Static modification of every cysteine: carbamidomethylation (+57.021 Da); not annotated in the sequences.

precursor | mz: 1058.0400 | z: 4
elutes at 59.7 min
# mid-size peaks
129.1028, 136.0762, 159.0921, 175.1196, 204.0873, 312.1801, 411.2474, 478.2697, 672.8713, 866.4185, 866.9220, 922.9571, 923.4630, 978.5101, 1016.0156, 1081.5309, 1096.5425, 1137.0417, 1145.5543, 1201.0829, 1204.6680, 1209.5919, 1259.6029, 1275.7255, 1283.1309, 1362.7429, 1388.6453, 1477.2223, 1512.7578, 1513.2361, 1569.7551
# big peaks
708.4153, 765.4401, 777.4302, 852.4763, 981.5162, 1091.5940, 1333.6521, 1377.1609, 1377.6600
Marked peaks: 175.1196 y1, 312.1801 y2, 411.2474 y3, 708.4153 y6, 765.4401 y7, 852.4763 y8, 981.5162 y9, 1096.5425 y10, 1259.6029 y11, 1388.6453 y12, 866.4185 y15^2, 922.9571 y16^2, 1016.0156 y17^2, 1081.5309 y18^2, 1145.5543 y19^2, 1209.5919 y20^2, 1283.1309 y21^2, 1333.6521 y22^2, 1377.1609 y23^2, 1477.2223 y25^2, 1512.7578 y26^2, 478.2697 b4, 777.4302 b6, 978.5101 b9, 1091.5940 b10, 1204.6680 b11, 1275.7255 b12, 1362.7429 b13, 1137.0417 y19-NH3^2, 1201.0829 y20-NH3^2, 672.8713 b13-H2O^2, 136.0762 immonium Y, 159.0921 immonium W, 866.9220 y15^2 M+1, 923.4630 y16^2 M+1, 1377.6600 y23^2 M+1
Candidate peptides:
1. KYSVWIGGSILASLSTFQQMWISKQEYDESGPSIVHR isolated at M+1: 0.90
Modifications: none
Calculated mass: 4227.1099 Da
Intensity explained: 91%
Cleavages seen: 26 of 36
Precursor neutral mass: 4228.131 Da (M+1 peak)

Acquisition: Organism: Homo sapiens. Protease used: trypsin. Ions fragmented via HCD.